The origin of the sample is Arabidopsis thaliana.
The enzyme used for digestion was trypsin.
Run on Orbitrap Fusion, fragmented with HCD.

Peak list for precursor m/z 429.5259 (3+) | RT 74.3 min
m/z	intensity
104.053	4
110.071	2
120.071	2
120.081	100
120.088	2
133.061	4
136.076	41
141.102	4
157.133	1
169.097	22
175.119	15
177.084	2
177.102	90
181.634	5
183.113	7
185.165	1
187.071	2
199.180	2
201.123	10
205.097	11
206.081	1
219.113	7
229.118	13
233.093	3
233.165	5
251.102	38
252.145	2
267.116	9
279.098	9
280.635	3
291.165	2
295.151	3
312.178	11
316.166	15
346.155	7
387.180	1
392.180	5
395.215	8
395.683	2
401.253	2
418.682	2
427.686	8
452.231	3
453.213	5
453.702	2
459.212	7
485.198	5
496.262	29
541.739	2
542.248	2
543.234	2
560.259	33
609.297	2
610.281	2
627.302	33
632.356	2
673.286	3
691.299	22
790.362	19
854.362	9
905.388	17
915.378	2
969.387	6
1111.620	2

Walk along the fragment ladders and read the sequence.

The precursor at m/z 429.5259 with charge 3+ has a neutral mass of 1285.556 Da.

y series (read from the C-terminus; start 19.018, water plus a proton):
y1 175.119: +156.101 = R
y2 312.178: +137.059 = H
y3 459.212: +147.034 = M(+15.99)
y4 560.259: +101.047 = T
y5 691.299: +131.040 = M
y6 854.362: +163.063 = Y
y7 969.387: +115.025 = D
Intact peptide (MH+) less the final y ion: 317.18 = a gap, left open

Sequence with mass gaps: [317.18]DYMTM(ox)HR.

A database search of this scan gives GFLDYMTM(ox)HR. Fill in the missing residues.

317.18 Da is GFL, whose residues add up to 317.174.
Total: 1285.558 Da calculated, 1285.556 Da from the precursor.

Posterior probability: 99%
Annotated peaks: [(120.081, "imm. F"), (177.102, "a(2)"), (136.076, "imm. Y"), (251.102, "internal DY-CO"), (560.259, "y(4)"), (627.302, "y(5)-CH4SO"), (496.262, "y(4)-CH4SO"), (691.299, "y(5)"), (790.362, "y(6)-CH4SO"), (905.388, "y(7)-CH4SO"), (175.119, "y(1)"), (229.118, "internal LD"), (205.097, "b(2)"), (312.178, "y(2)"), (201.123, "internal LD-CO"), (279.098, "internal DY"), (854.362, "y(6)"), (427.686, "y(6)++"), (395.215, "y(3)-CH4SO"), (459.212, "y(3)"), (346.155, "y(5)++"), (969.387, "y(7)"), (485.198, "y(7)++"), (392.180, "internal LDY"), (104.053, "imm. M"), (673.286, "y(5)-H2O"), (233.093, "internal MT"), (295.151, "y(2)-NH3"), (280.635, "y(4)++"), (110.071, "imm. H"), (418.682, "y(6)-H2O++"), (542.248, "y(4)-H2O"), (541.739, "y(8)++"), (395.683, "y(6)-CH4SO++"), (543.234, "y(4)-NH3")]